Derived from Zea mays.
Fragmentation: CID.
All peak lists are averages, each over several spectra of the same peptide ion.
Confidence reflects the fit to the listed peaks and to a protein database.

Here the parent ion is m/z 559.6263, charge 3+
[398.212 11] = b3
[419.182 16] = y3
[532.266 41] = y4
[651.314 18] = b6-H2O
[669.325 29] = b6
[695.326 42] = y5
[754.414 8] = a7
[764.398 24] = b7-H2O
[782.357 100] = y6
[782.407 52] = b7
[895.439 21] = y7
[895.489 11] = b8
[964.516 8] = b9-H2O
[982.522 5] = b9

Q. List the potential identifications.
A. LHFPSSIISYIEDR - very high